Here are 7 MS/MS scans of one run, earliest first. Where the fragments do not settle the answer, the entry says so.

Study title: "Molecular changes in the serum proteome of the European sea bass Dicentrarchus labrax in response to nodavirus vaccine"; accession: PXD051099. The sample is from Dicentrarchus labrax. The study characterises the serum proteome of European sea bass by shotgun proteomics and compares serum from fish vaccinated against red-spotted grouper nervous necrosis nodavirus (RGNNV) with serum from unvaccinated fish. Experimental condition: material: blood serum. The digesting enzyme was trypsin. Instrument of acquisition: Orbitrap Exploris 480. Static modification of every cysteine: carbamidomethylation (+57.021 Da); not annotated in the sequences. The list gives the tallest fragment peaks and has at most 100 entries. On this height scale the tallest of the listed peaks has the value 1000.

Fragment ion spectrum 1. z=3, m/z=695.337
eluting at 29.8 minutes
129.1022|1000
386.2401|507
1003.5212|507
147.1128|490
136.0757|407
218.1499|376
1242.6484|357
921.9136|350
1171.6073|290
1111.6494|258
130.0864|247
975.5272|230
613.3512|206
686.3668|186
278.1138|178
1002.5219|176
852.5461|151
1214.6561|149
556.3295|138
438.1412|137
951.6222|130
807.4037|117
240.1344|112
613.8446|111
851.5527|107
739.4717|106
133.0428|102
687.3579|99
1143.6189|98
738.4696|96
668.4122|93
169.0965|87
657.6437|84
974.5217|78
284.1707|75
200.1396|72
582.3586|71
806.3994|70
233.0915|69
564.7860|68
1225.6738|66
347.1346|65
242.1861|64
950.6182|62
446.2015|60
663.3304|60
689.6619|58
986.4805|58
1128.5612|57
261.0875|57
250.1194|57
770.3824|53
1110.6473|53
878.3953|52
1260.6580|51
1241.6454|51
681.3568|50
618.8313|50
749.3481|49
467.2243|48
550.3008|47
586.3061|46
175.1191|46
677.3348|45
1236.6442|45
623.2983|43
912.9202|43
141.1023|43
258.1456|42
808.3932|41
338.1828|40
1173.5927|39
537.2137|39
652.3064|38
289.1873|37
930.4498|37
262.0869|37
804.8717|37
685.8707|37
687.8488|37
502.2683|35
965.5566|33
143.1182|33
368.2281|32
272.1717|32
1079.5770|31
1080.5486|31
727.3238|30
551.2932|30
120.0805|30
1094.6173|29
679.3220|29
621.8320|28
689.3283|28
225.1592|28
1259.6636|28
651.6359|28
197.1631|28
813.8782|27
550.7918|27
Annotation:
129.1022 y1-H2O
147.1128 y1
136.0757 immonium Y
921.9136 y15^2
130.0864 y1-NH3
133.0428 immonium C(cam)
657.6437 y16^3
242.1861 b2
446.2015 b8^2
689.6619 precursor-NH3^3
878.3953 y14^2
749.3481 y12^2
912.9202 y15-H2O^2
804.8717 y13-H2O^2
1080.5486 y8
689.3283 precursor-H2O^3
225.1592 b2-NH3
813.8782 y13^2
Call: LKSEECSGLEERYEQVK [highly likely]
Modified residues: only the fixed ones
Formula: C87H142N24O33S
Monoisotopic mass: 2082.9892 Da
Intensity explained: 29%
Protein: B30.2/SPRY domain-containing protein (si:ch211-14a17.10, A0A8P4GA14)
Species: Dicentrarchus labrax
Precursor neutral mass: 2082.989 Da

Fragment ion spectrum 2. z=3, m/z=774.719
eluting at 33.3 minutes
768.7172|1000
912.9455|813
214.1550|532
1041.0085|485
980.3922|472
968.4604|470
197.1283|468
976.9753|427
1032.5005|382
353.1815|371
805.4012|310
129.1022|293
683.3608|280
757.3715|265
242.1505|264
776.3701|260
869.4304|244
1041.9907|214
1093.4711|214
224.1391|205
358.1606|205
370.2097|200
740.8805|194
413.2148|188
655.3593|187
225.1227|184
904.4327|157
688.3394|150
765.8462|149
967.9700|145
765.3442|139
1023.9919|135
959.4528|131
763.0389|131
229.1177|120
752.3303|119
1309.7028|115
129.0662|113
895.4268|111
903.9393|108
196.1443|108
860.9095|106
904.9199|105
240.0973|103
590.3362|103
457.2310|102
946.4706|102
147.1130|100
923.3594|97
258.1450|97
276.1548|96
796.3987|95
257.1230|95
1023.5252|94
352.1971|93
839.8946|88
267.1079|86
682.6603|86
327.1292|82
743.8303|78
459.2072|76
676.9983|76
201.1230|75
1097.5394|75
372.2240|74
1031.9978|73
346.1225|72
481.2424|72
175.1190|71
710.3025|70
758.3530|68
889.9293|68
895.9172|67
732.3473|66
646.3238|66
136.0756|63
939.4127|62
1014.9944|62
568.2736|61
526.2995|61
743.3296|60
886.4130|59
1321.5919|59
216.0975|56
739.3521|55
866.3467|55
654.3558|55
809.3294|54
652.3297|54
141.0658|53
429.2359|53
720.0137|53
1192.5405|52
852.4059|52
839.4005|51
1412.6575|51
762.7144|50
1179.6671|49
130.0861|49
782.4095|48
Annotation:
768.7172 precursor-H2O^3
912.9455 y15^2
214.1550 a2
1041.0085 y17^2
968.4604 y16-NH3^2
976.9753 y16^2
1032.5005 y17-NH3^2
353.1815 b3-NH3
805.4012 y13^2
129.1022 y1-H2O
683.3608 y11^2
242.1505 b2
869.4304 y14^2
224.1391 b2-H2O
370.2097 b3
740.8805 y12^2
413.2148 y3
225.1227 b2-NH3
904.4327 y15-NH3^2
967.9700 y16-H2O^2
1023.9919 b17^2
903.9393 y15-H2O^2
860.9095 y14-NH3^2
590.3362 y9^2
946.4706 b16-H2O^2
147.1130 y1
258.1450 y2-H2O
276.1548 y2
796.3987 y13-H2O^2
257.1230 QQ internal
352.1971 b3-H2O
267.1079 HE internal
1097.5394 y18^2
1031.9978 y17-H2O^2
481.2424 b4-NH3
889.9293 b15-H2O^2
939.4127 b8-H2O
1014.9944 b17-H2O^2
568.2736 b5-NH3
526.2995 y4
216.0975 QS internal
654.3558 y5
1412.6575 b12
1179.6671 y9
130.0861 y1-NH3
782.4095 y6
Call: QLQQSQEDADRLQQQLHEK [almost certain]
Modified residues: none
Formula: C95H156N32O36
Monoisotopic mass: 2321.1360 Da
Intensity explained: 60%
Protein: B30.2/SPRY domain-containing protein (si:ch211-14a17.10, A0A8P4GA14)
Species: Dicentrarchus labrax
Precursor neutral mass: 2321.135 Da

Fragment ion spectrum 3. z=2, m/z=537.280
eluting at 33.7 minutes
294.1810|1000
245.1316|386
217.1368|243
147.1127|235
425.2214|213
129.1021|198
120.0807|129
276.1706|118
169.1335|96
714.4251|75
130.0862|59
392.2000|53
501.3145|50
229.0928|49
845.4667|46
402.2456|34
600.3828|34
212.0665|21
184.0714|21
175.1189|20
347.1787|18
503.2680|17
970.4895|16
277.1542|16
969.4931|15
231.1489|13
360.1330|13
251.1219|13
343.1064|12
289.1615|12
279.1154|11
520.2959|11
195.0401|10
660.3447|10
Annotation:
714.4251 y6
501.3145 y4
229.0928 b2
845.4667 y7
402.2456 y3
600.3828 y5
212.0665 b2-NH3
175.1189 y1
360.1330 b3
343.1064 b3-NH3
289.1615 y2
Call: NNMNVVLNR [highly likely]
Modified residues: none
Formula: C43H76N16O14S
Monoisotopic mass: 1072.5448 Da
Intensity explained: 11%
Protein: Apolipoprotein Ba (apoba, A0A8C4DSJ0)
Species: Dicentrarchus labrax
Precursor neutral mass: 1072.545 Da

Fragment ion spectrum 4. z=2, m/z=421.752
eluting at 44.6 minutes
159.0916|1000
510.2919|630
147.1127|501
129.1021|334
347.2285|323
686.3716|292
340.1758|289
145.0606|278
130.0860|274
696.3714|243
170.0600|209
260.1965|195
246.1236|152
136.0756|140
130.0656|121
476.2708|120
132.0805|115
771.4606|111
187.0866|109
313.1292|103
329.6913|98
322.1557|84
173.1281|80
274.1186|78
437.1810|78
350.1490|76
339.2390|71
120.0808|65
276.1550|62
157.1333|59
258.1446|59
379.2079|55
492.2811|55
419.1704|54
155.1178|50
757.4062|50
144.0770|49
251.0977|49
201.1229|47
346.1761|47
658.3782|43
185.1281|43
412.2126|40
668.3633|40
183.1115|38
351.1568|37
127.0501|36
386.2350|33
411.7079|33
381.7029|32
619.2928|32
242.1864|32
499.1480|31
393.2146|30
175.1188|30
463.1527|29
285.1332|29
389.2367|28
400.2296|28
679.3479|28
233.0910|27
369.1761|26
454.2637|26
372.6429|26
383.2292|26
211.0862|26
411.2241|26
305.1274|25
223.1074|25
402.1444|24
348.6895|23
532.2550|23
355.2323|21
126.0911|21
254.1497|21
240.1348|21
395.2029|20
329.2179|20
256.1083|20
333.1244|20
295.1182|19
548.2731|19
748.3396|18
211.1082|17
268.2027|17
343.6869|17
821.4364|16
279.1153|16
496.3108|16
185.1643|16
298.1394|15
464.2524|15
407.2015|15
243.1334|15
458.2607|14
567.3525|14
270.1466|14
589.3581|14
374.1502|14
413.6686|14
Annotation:
147.1127 y1
129.1021 y1-H2O
130.0860 y1-NH3
339.2390 b3
276.1550 y2
258.1446 y2-H2O
242.1864 b2
389.2367 y3
454.2637 b4
567.3525 b5
Call: KIPDLEK [more likely than not]; alternatively PLKDLEK [less likely]
More than one sequence is compatible with the scan.
Precursor neutral mass: 841.489 Da

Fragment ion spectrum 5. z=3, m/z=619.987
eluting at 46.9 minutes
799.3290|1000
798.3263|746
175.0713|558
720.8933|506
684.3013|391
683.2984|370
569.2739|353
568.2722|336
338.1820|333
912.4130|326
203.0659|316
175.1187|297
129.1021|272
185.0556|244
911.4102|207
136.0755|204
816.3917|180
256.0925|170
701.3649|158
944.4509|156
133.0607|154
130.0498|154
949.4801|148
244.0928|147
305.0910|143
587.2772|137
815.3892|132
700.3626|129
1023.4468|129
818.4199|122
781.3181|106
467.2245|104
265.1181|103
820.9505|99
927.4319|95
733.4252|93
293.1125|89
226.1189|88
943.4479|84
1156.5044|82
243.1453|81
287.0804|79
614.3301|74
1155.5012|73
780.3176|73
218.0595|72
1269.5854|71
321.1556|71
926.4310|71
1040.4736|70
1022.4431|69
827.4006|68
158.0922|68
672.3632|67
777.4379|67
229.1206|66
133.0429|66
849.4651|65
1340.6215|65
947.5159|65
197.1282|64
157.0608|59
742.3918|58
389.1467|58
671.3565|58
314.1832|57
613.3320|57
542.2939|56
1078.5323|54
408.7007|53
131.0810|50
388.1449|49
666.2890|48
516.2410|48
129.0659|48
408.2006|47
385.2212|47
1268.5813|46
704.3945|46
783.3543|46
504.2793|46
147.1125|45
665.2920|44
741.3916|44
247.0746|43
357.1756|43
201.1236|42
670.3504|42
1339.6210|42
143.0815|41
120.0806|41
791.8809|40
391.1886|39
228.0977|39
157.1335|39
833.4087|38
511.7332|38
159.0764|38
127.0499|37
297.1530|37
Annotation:
720.8933 y13^2
175.1187 y1
305.0910 b3
700.3626 y6-H2O
820.9505 y15^2
287.0804 b3-H2O
218.0595 b2
158.0922 y1-NH3
672.3632 y12^2
777.4379 y14^2
133.0429 a1
849.4651 y16^2
391.1886 y3
833.4087 b16-H2O^2
Call: CGSLPVVRDGVVVETDR [highly likely]
Modified residues: only the fixed ones
Formula: C77H132N24O27S
Monoisotopic mass: 1856.9414 Da
Intensity explained: 14%
Protein: Sushi domain-containing protein (LOC127362481, A0A8P4GD71)
Species: Dicentrarchus labrax
Precursor neutral mass: 1856.939 Da
Probably mixed in: DSANKALDQLDDTEYR/3 at m/z 618.62, with b2 203.0659, y2 338.1820, b4 388.1449, y3 467.2245, b5 516.2410, y4 568.2722, b6 587.2772, y5 683.2984, y6 798.3263, b8 815.3892, y7 911.4102, b9 943.4479

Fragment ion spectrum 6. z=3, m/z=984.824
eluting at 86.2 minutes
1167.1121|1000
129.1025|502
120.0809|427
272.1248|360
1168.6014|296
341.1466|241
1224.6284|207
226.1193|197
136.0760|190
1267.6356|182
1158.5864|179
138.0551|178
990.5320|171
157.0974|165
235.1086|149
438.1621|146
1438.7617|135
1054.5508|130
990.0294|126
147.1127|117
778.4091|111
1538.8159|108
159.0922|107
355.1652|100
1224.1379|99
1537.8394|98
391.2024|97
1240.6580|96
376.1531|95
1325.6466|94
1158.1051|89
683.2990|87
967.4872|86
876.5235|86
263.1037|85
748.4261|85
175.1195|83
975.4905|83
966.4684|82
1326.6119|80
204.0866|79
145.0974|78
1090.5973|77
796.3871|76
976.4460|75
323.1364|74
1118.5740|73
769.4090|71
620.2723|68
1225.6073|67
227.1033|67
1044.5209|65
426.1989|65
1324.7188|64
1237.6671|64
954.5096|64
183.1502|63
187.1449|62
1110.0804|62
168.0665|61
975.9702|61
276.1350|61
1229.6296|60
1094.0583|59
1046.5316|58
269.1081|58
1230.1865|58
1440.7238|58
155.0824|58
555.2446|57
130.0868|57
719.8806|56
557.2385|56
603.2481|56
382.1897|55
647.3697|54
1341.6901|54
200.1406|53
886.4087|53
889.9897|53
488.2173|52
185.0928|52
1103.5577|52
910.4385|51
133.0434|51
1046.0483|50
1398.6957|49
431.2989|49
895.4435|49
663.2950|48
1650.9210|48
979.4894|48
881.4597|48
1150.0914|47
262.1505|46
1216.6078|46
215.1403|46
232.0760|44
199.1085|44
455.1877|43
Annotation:
1167.1121 y21^2
129.1025 a2
120.0809 immonium F
272.1248 b3
226.1193 PQ internal
1267.6356 y23^2
1158.5864 y21-NH3^2
990.5320 y18^2+i
157.0974 b2
235.1086 FS internal
1438.7617 y13
1054.5508 y19^2
990.0294 y18^2
147.1127 y1
355.1652 PQE internal
1224.1379 y22^2
1537.8394 y14
1158.1051 y21-H2O^2
683.2990 PQEAEQ internal
876.5235 y8
263.1037 DF internal
748.4261 y7
1090.5973 y10
1118.5740 y20^2
769.4090 y14^2
620.2723 b6
426.1989 PQEA internal
1324.7188 y12
1237.6671 y11
954.5096 y17^2
1110.0804 y20-NH3^2
555.2446 PQEAE internal
130.0868 y1-NH3
719.8806 y13^2
603.2481 b6-NH3
647.3697 y6
889.9897 y16^2
488.2173 b5-H2O
1046.0483 y19-NH3^2
1398.6957 y25^2
431.2989 y4
1650.9210 y15
881.4597 y16-NH3^2
Call: GVDFSNPQEAEQLVNSFVDKTSEGKVK [almost certain]
Modified residues: none
Formula: C128H202N34O46
Monoisotopic mass: 2951.4512 Da
Intensity explained: 56%
Protein: Angiotensinogen (agt, A0A8C4E112)
Species: Dicentrarchus labrax
Precursor neutral mass: 2951.450 Da

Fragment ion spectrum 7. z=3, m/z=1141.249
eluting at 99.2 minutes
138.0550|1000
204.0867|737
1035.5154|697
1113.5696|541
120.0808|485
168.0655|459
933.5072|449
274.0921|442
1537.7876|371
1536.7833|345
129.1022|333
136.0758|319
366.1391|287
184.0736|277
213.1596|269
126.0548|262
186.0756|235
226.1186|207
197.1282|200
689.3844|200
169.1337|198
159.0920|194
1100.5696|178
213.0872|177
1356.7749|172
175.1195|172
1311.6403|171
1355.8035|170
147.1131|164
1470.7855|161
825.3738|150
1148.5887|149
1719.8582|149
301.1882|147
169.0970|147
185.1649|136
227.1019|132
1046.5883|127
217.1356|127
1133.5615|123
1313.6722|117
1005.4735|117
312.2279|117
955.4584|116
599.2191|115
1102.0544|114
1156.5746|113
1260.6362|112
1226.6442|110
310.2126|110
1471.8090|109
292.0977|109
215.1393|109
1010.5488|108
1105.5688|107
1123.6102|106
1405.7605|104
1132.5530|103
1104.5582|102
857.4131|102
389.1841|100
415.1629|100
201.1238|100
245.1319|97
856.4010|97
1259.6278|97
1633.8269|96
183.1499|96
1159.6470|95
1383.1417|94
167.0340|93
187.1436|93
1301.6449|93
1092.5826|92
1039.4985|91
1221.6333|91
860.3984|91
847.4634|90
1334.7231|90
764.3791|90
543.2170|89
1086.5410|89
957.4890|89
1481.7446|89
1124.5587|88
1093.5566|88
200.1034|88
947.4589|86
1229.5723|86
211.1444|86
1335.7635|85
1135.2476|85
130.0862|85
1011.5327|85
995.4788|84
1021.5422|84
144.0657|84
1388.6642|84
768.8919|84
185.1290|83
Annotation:
1035.5154 y8
120.0808 immonium F
1537.7876 y12+i
1536.7833 y12
129.1022 y1-H2O
136.0758 immonium Y
213.1596 b2
159.0920 immonium W
1311.6403 y10
147.1131 y1
825.3738 y6
1148.5887 y9
1719.8582 y14-H2O
185.1649 a2
312.2279 b3
1010.5488 b9
389.1841 PQY internal
1135.2476 precursor-H2O^3
130.0862 y1-NH3
768.8919 y12^2
Call: VLVLNNDIEIAQFQSNSPQYLPISEEFWK [highly likely]
Modified residues: none
Formula: C158H237N37O48
Monoisotopic mass: 3420.7242 Da
Intensity explained: 26%
Protein: Complement component C7 (c7a, A0A8C4FDD5)
Species: Dicentrarchus labrax
Precursor neutral mass: 3420.725 Da